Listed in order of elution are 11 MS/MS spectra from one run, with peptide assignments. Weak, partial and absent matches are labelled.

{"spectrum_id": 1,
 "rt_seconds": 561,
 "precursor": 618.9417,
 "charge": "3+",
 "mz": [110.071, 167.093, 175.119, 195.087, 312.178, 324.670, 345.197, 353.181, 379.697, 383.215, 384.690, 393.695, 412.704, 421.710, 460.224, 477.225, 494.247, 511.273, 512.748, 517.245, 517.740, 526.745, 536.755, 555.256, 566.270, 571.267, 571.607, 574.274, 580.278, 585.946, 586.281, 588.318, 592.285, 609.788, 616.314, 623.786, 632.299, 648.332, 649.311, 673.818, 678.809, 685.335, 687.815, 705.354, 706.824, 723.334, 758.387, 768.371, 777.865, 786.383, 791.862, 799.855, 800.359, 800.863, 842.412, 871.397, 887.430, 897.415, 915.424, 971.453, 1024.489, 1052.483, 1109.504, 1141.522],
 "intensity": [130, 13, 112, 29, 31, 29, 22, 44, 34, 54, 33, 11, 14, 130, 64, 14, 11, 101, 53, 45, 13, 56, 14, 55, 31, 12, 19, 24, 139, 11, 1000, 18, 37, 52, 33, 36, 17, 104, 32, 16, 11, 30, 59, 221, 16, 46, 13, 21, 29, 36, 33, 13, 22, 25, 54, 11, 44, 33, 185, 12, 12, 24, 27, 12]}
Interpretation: [TMT6plex]-DDGVS[Phospho]TEHGHQAHR
Confidence: 0.95
Modified residues: a TMT 6/10/11-plex tag on the N-terminus and phosphorylation on S5; Explained intensity: 80%; Cleavages seen: 13 of 13; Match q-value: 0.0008
Annotated peaks: 110.071 = imm(H), 167.093 = int. HG-28, 175.119 = y1, 195.087 = int. HG, 312.178 = y2, 324.670 = y5^2, 345.197 = b1, 353.181 = y6^2, 383.215 = y3, 421.710 = y7^2, 460.224 = b2, 477.225 = y8-18^2, 494.247 = y4-17, 511.273 = y4, 517.245 = b3, 526.745 = b8-98^2, 536.755 = y9^2, 555.256 = b9-98^2, 571.267 = y10-98^2, 586.281 = parent-98^3, 588.318 = a4, 616.314 = b4, 623.786 = b10-98^2, 648.332 = y5, 649.311 = y12-98^2, 685.335 = b5-98, 687.815 = b11-98^2, 705.354 = y6, 706.824 = y13-98^2, 723.334 = b12-98^2, 786.383 = b6-98, 791.862 = b13-98^2, 842.412 = y7, 915.424 = b7-98, 971.453 = y8, 1052.483 = b8-98, 1109.504 = b9-98, 1141.522 = y10-98

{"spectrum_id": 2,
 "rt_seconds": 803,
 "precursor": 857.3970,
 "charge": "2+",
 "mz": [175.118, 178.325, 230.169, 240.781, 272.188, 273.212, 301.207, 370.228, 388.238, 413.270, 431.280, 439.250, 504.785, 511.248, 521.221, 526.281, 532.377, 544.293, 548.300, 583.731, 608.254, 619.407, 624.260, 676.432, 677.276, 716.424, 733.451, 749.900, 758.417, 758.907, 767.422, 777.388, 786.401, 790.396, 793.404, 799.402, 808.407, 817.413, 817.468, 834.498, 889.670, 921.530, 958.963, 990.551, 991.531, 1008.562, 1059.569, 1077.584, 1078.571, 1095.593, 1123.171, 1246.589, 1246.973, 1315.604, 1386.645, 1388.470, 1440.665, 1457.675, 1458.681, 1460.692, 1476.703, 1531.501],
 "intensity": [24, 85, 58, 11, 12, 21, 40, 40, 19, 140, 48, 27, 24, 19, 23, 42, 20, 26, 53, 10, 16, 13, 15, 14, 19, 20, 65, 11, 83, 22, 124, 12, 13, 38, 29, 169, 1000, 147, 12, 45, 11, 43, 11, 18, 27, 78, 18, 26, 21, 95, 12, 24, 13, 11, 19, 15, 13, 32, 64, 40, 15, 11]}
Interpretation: [TMT6plex]-AS[Phospho]C[Methylthio]SSSTGGSK[TMT6plex]R picked at isotope +2
Confidence: 0.95
Modified residues: a TMT 6/10/11-plex tag on the N-terminus, phosphorylation on S2, methylthio (MMTS) blocking on C3 and a TMT 6/10/11-plex tag on K11; Explained intensity: 23%; Cleavages seen: 10 of 11; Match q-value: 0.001
Annotated peaks: 175.118 = y1, 230.169 = intact tag, 273.212 = a1, 301.207 = b1, 370.228 = b2-98, 504.785 = y8^2, 532.377 = y2, 548.300 = y9^2, 619.407 = y3, 676.432 = y4, 716.424 = y5-17, 733.451 = y5, 817.468 = y6-17, 834.498 = y6, 921.530 = y7, 990.551 = y8-18, 991.531 = y8-17, 1008.562 = y8, 1077.584 = y9-18, 1078.571 = y9-17, 1095.593 = y9

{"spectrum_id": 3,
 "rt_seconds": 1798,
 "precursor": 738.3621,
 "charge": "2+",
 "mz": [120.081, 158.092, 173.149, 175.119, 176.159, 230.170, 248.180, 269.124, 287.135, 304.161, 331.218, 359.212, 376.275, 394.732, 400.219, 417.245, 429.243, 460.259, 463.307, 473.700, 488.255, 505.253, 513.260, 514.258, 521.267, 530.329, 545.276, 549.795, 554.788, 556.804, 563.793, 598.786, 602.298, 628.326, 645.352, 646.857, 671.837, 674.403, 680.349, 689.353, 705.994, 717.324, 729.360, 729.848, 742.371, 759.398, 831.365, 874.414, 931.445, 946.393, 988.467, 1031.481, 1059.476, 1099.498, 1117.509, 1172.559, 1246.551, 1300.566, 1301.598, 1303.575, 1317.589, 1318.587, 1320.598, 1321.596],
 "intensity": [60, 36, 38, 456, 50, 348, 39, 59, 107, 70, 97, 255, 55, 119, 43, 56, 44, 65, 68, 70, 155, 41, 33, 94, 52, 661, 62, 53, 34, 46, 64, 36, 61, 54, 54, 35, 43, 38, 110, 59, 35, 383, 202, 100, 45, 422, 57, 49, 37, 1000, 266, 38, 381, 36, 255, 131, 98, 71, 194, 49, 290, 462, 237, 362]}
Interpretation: [TMT6plex]-Q[Deamidated]EGGDNDLIER
Confidence: 0.99
Modified residues: a TMT 6/10/11-plex tag on the N-terminus and deamidation on Q1; Explained intensity: 67%; Cleavages seen: 10 of 10; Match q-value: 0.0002
Annotated peaks: 158.092 = y1-17, 175.119 = y1, 230.170 = intact tag, 287.135 = y2-17, 304.161 = y2, 331.218 = a1, 359.212 = b1, 400.219 = y3-17, 417.245 = y3, 460.259 = a2, 488.255 = b2, 530.329 = y4, 545.276 = b3, 602.298 = b4, 628.326 = y5-17, 645.352 = y5, 717.324 = b5, 729.360 = parent-18^2, 729.848 = parent-17^2, 742.371 = y6-17, 759.398 = y6, 831.365 = b6, 931.445 = y8, 946.393 = b7, 988.467 = y9, 1031.481 = a8, 1059.476 = b8, 1099.498 = y10-18, 1117.509 = y10, 1172.559 = b9, 1301.598 = b10

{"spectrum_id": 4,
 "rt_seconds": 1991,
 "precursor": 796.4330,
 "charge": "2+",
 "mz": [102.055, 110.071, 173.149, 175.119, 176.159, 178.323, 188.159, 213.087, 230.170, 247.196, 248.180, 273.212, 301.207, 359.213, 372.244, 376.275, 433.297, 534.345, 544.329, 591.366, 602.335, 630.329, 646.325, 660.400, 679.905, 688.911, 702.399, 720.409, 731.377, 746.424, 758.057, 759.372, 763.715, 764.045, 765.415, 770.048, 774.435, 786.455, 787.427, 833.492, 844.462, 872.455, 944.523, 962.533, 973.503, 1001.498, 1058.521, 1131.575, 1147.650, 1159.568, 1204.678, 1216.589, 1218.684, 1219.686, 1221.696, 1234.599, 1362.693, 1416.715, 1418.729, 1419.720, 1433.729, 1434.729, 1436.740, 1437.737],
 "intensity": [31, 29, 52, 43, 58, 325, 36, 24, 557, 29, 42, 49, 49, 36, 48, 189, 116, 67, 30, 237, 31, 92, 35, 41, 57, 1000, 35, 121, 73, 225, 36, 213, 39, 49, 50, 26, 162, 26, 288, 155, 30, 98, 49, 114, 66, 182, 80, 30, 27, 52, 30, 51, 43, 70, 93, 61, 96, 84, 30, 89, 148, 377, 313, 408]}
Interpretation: [TMT6plex]-DGK[Succinyl]ELEGTGK[TMT6plex]
Confidence: 0.85
Modified residues: a TMT 6/10/11-plex tag on the N-terminus, succinylation on K3 and a TMT 6/10/11-plex tag on K10; Explained intensity: 40%; Cleavages seen: 7 of 9; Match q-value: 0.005
Annotated peaks: 102.055 = imm(E), 230.170 = intact tag, 376.275 = y1, 433.297 = y2, 534.345 = y3, 591.366 = y4, 602.335 = a3, 630.329 = b3, 702.399 = y5-18, 720.409 = y5, 731.377 = a4, 759.372 = b4, 787.427 = parent-18^2, 833.492 = y6, 844.462 = a5, 872.455 = b5, 944.523 = y7-18, 962.533 = y7, 973.503 = a6, 1001.498 = b6, 1058.521 = b7, 1131.575 = a8, 1159.568 = b8, 1216.589 = b9

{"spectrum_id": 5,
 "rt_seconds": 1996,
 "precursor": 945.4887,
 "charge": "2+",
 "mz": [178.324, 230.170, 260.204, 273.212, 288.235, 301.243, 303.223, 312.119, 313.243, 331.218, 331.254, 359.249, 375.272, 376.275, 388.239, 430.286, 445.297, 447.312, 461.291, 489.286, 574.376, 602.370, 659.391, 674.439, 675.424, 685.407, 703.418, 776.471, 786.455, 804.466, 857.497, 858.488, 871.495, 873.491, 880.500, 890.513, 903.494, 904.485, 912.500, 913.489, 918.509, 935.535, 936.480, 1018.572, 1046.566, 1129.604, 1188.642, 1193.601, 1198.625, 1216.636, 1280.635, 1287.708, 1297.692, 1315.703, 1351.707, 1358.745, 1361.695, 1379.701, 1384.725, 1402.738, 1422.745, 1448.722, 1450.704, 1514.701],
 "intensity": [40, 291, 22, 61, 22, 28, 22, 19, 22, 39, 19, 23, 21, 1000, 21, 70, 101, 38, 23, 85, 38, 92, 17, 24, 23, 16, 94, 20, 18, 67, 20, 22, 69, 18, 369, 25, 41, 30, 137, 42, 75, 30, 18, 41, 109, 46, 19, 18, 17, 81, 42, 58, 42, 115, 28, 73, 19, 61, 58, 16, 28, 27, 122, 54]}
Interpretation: [TMT6plex]-TGTLTTNQMSVC[Methylthio]K[TMT6plex] picked at isotope +2
Confidence: 0.99
Modified residues: a TMT 6/10/11-plex tag on the N-terminus, methylthio (MMTS) blocking on C12 and a TMT 6/10/11-plex tag on K13; Explained intensity: 49%; Cleavages seen: 9 of 12; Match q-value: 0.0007
Annotated peaks: 230.170 = intact tag, 303.223 = a1, 331.218 = b1, 359.249 = y1-17, 376.275 = y1, 388.239 = b2, 461.291 = a3, 489.286 = b3, 574.376 = a4, 602.370 = b4, 675.424 = a5, 685.407 = b5-18, 703.418 = b5, 776.471 = a6, 786.455 = b6-18, 804.466 = b6, 890.513 = a7, 918.509 = b7, 1018.572 = a8, 1046.566 = b8

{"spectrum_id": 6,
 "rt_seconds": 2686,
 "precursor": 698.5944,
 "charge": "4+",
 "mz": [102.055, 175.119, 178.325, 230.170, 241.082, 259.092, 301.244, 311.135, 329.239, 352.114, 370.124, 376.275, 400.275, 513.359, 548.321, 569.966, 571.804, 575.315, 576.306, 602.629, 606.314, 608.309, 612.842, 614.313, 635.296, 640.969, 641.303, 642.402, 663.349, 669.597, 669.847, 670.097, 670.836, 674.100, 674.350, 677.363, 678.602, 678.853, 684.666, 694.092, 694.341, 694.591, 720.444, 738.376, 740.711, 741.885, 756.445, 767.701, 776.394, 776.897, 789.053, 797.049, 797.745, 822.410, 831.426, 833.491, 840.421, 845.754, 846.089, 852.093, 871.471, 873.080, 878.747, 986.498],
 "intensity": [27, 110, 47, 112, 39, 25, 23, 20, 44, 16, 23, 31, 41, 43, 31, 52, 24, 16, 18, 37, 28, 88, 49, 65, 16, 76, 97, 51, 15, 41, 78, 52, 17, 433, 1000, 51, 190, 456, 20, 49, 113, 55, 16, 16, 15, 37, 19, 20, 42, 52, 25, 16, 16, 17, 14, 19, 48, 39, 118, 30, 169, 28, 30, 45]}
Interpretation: [TMT6plex]-VALENDDRS[Phospho]EEEK[TMT6plex]YTAVQ[Deamidated]R
Confidence: 0.90
Modified residues: a TMT 6/10/11-plex tag on the N-terminus, phosphorylation on S9, a TMT 6/10/11-plex tag on K13 and deamidation on Q18; Explained intensity: 63%; Cleavages seen: 16 of 18
Annotated peaks: 102.055 = imm(E), 175.119 = y1, 230.170 = intact tag, 301.244 = a1, 329.239 = b1, 400.275 = b2, 513.359 = b3, 548.321 = y7^2, 571.804 = b8^2, 575.315 = y5, 602.629 = y12^3, 606.314 = b9-98^2, 612.842 = y8^2, 640.969 = y13^3, 641.303 = y13^3 isotope, 642.402 = b4, 670.836 = b10-98^2, 674.100 = parent-98^4, 674.350 = parent-98^4 isotope, 677.363 = y9^2, 694.092 = parent-18^4, 694.341 = parent-17^4, 694.591 = parent-17^4 isotope, 738.376 = y6, 741.885 = y10^2, 756.445 = b5, 776.394 = y11-98^2, 776.897 = y11-98^2 isotope, 797.049 = b16^3, 871.471 = b6, 873.080 = b18^3, 986.498 = b7

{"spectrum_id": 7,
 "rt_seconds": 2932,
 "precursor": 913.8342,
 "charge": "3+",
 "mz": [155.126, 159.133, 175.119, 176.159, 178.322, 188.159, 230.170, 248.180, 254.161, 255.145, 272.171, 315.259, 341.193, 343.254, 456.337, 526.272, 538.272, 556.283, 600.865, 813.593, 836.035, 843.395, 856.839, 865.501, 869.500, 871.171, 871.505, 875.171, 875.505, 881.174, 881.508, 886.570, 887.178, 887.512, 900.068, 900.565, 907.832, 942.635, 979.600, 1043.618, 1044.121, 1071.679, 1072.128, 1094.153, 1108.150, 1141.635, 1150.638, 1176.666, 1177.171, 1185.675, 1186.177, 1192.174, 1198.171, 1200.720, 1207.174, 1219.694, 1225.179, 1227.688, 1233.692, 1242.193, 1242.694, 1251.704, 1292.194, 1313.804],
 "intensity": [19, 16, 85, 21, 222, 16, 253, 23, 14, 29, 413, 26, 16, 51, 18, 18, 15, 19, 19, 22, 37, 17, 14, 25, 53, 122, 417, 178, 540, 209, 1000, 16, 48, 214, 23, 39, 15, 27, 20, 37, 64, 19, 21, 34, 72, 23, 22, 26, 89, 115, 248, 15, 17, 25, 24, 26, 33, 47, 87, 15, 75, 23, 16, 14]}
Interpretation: [TMT6plex]-LLK[TMT6plex]EEELK[TMT6plex]QGTQ[Deamidated]GASS[Phospho]PR
Confidence: 0.85
Modified residues: a TMT 6/10/11-plex tag on the N-terminus, a TMT 6/10/11-plex tag on K3, a TMT 6/10/11-plex tag on K8, deamidation on Q12 and phosphorylation on S16; Explained intensity: 34%; Cleavages seen: 13 of 17
Annotated peaks: 175.119 = y1, 230.170 = intact tag, 254.161 = y2-18, 255.145 = y2-17, 272.171 = y2, 315.259 = a1, 341.193 = y3-98, 343.254 = b1, 456.337 = b2, 556.283 = y6-98, 600.865 = b6^2, 813.593 = b3, 836.035 = b8^2, 843.395 = y9-98, 881.174 = parent-98^3, 900.068 = b9^2, 900.565 = b9^2 isotope, 907.832 = parent-18^3, 942.635 = b4, 1043.618 = b12^2, 1044.121 = b12^2 isotope, 1071.679 = b5, 1072.128 = b13^2, 1185.675 = b16-98^2, 1186.177 = b16-98^2 isotope, 1200.720 = b6, 1313.804 = b7

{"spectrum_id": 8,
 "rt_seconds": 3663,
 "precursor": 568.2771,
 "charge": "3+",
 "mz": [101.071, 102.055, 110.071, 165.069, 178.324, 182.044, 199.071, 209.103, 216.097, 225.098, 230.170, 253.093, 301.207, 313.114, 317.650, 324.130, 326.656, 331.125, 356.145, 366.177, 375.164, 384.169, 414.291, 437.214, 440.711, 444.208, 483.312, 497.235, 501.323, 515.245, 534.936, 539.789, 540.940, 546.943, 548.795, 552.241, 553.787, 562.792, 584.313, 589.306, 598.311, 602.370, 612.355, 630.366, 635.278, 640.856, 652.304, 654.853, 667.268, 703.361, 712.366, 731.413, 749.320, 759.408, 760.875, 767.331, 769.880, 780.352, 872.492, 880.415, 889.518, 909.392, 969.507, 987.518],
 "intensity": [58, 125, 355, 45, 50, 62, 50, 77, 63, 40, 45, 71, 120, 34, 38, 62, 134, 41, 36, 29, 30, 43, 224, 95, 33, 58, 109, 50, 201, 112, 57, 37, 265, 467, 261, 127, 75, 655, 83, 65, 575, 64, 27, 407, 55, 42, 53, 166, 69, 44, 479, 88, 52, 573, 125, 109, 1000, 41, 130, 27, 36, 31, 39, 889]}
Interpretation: [TMT6plex]-AISEELDHALNDM[Oxidation]
Confidence: 0.99
Modified residues: a TMT 6/10/11-plex tag on the N-terminus and oxidation on M13; Explained intensity: 65%; Cleavages seen: 10 of 12; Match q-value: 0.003
Annotated peaks: 102.055 = imm(E), 110.071 = imm(H), 209.103 = int. HA, 225.098 = int. DH-28, 230.170 = intact tag, 253.093 = int. DH, 301.207 = b1, 324.130 = int. DHA, 331.125 = y3-64, 366.177 = int. LDH, 414.291 = b2, 437.214 = int. LDHA, 444.208 = y4-64, 483.312 = b3-18, 501.323 = b3, 515.245 = y5-64, 546.943 = parent-64^3, 553.787 = b8-18^2, 562.792 = b8^2, 589.306 = b9-18^2, 598.311 = b9^2, 602.370 = a4, 612.355 = b4-18, 630.366 = b4, 652.304 = y6-64, 654.853 = b10^2, 703.361 = b11-17^2, 731.413 = a5, 759.408 = b5, 760.875 = b12-17^2, 767.331 = y7-64, 872.492 = b6, 880.415 = y8-64, 969.507 = b7-18, 987.518 = b7

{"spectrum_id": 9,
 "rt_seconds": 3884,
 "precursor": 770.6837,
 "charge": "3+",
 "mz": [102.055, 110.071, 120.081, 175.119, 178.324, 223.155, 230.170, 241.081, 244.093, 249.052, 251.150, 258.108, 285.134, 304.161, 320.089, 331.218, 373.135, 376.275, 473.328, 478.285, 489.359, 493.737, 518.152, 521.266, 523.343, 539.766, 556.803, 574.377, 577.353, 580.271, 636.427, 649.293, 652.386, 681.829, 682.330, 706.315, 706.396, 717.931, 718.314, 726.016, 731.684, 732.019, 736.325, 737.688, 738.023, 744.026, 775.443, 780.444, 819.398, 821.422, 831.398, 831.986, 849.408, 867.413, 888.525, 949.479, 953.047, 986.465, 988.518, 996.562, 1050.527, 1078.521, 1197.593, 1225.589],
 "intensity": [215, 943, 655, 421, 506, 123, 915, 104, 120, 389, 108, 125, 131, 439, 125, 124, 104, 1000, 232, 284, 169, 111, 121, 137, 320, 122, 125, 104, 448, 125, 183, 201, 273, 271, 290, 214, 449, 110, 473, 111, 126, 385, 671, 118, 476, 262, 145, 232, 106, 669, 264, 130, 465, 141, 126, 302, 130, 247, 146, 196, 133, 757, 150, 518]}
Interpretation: [TMT6plex]-TFVEDQEFHISS[Phospho]FEER picked at isotope +1
Confidence: 0.95
Modified residues: a TMT 6/10/11-plex tag on the N-terminus and phosphorylation on S12; Explained intensity: 61%; Cleavages seen: 12 of 15
Annotated peaks: 102.055 = imm(E), 110.071 = imm(H), 120.081 = imm(F), 175.119 = y1, 223.155 = int. HI-28, 230.170 = intact tag, 244.093 = int. DQ, 251.150 = int. HI, 258.108 = int. QE, 285.134 = int. FH, 304.161 = y2, 331.218 = b1, 373.135 = int. EDQ, 478.285 = b2, 493.737 = y8-98^2, 577.353 = b3, 580.271 = y4, 649.293 = y5-98, 681.829 = b9^2, 682.330 = b9^2 isotope, 706.396 = b4, 736.325 = y6-98, 737.688 = parent-98^3, 738.023 = parent-98^3 isotope, 821.422 = b5, 849.408 = y7-98, 949.479 = b6, 986.465 = y8-98, 1050.527 = a7, 1078.521 = b7, 1197.593 = a8, 1225.589 = b8

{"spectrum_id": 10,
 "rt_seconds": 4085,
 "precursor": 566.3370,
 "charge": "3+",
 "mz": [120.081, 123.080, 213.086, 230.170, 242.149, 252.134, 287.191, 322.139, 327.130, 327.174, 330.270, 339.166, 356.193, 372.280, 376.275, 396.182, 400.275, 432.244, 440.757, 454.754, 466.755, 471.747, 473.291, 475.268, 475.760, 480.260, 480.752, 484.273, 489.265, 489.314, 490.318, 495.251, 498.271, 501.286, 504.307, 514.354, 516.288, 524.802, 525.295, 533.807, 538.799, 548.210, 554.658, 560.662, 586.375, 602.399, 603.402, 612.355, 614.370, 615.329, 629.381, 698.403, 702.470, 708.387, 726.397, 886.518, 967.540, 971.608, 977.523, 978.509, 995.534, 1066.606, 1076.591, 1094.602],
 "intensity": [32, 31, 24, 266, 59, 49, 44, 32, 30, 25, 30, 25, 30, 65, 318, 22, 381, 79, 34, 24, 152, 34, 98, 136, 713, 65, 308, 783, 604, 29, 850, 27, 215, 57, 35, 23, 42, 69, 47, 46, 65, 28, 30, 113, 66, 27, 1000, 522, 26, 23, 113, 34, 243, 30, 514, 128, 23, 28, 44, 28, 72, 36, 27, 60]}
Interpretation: [TMT6plex]-GLPDNIS[Dehydrated]SVLNK[TMT6plex]
Confidence: 0.75
Not ruled out: [TMT6plex]-GLPDNISS[Dehydrated]VLNK[TMT6plex] [0.15]
Annotated peaks for the first candidate: 213.086 = int. PD, 230.170 = intact tag, 287.191 = b1, 327.130 = int. PDN, 372.280 = a2, 376.275 = y1, 400.275 = b2, 473.291 = y2-17, 490.318 = y2, 560.662 = parent-17^3, 586.375 = y3-17, 603.402 = y3, 612.355 = b4, 698.403 = a5, 702.470 = y4, 708.387 = b5-18, 726.397 = b5, 967.540 = a8, 971.608 = y7, 977.523 = b8-18, 978.509 = b8-17, 995.534 = b8, 1066.606 = a9, 1076.591 = b9-18, 1094.602 = b9

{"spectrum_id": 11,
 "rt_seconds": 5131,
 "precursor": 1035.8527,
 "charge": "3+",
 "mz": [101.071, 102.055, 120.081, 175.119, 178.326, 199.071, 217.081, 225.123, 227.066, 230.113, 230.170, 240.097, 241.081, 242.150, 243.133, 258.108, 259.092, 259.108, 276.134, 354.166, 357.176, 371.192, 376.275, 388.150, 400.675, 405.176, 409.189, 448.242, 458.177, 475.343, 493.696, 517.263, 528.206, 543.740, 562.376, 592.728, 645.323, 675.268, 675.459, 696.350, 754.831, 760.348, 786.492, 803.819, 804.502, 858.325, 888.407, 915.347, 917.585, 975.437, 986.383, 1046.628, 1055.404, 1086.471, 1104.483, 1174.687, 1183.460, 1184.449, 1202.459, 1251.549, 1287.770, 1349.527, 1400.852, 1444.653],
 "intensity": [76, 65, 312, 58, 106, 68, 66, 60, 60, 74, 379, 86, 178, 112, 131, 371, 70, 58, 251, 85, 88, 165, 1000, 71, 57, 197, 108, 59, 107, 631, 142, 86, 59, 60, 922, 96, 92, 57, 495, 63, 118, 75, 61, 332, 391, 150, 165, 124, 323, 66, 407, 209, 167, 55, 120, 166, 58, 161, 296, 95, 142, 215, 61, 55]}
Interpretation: [TMT6plex]-AM[Oxidation]S[Phospho]QDGASQ[Deamidated]FQEVILQELELSVK[TMT6plex]
Confidence: 0.90
Modified residues: a TMT 6/10/11-plex tag on the N-terminus, oxidation on M2, phosphorylation on S3, deamidation on Q9 and a TMT 6/10/11-plex tag on K23; Explained intensity: 82%; Cleavages seen: 16 of 22
Annotated peaks: 101.071 = imm(Q), 102.055 = imm(E), 120.081 = imm(F), 199.071 = int. SQ[Deamidated]-18, 217.081 = int. SQ[Deamidated], 225.123 = int. EL-18, 230.113 = int. QE-28, 230.170 = intact tag, 240.097 = int. QE-18, 242.150 = int. LQ, 243.133 = int. EL, 258.108 = int. QE, 276.134 = int. FQ, 357.176 = int. QEV, 371.192 = int. LQE, 376.275 = y1, 405.176 = int. Q[Deamidated]FQ, 448.242 = b2, 475.343 = y2, 517.263 = b3-98, 562.376 = y3, 645.323 = b4-98, 675.459 = y4, 760.348 = b5-98, 786.492 = y5-18, 804.502 = y5, 858.325 = b5, 888.407 = b7-98, 915.347 = b6, 917.585 = y6, 975.437 = b8-98, 986.383 = b7, 1046.628 = y7, 1055.404 = b8-18, 1104.483 = b9-98, 1174.687 = y8, 1184.449 = b9-18, 1202.459 = b9, 1251.549 = b10-98, 1287.770 = y9, 1349.527 = b10, 1400.852 = y10

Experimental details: The material is from Mus musculus. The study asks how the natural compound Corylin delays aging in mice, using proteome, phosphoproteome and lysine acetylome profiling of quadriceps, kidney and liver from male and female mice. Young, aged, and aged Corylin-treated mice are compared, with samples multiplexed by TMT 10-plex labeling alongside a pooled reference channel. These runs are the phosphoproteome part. Tissue proteins extracted, trypsin digested, TMT 10-plex labeled and pooled; acetyl-lysine immunoaffinity enrichment, then TiO2 phosphopeptide enrichment of flow-through; 2D nanoLC-MS/MS on Dionex UltiMate 3000 with Orbitrap Fusion Lumos, MS2 quantification. Cleavage enzyme: trypsin. Instrument | Orbitrap Fusion Lumos.